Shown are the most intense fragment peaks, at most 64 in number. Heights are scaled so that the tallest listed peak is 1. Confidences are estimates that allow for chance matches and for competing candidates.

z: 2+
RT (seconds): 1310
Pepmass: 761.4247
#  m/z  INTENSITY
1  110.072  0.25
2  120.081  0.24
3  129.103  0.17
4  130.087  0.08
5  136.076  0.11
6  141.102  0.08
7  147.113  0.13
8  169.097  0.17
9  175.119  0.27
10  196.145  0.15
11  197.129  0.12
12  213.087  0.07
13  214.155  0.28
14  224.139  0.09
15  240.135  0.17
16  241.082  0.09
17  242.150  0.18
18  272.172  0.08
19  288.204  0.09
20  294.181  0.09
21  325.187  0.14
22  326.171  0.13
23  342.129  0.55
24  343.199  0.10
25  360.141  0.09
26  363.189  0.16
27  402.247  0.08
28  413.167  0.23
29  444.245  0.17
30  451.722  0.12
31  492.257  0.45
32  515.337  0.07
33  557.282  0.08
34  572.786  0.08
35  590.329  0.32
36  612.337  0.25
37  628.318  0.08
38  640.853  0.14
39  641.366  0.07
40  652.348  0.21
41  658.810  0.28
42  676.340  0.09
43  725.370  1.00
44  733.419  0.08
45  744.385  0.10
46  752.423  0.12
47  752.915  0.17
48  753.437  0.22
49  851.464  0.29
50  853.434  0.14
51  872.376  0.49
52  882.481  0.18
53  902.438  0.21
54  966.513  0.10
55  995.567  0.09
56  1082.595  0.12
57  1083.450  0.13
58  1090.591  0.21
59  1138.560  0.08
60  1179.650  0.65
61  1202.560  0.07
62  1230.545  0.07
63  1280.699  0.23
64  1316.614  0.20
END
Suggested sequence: QITPSLETHLVQR
Estimated probability: 99%
Mods: none
Chemical formula: C66H112N20O21
Matched intensity: 33%
Bond coverage: 8 of 12
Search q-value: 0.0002
Precursor neutral mass: 1520.835 Da
Marked peaks: y10 (1179.65) | y10^2 (590.33) | a2 (214.16) | y1 (175.12) | imm(H) (110.07) | y11 (1280.70) | y6 (753.44) | y7 (882.48) | b2 (242.15) | precursor-17^2 (752.92) | b8-17 (853.43) | y11^2 (640.85) | b3-18 (325.19) | b3-17 (326.17) | precursor-18^2 (752.42) | y9 (1082.60) | b3 (343.20) | b2-18 (224.14) | y8 (995.57) | y3 (402.25)

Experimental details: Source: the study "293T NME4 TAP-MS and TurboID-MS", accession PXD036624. Species sampled: Homo sapiens. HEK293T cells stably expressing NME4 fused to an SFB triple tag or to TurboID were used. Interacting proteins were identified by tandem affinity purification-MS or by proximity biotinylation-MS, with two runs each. Experimental condition: strain: HEK293T; material: cells; treatment: bait: NME4. Digested with trypsin. Acquisition details: instrument Q Exactive HF, fragmentation HCD.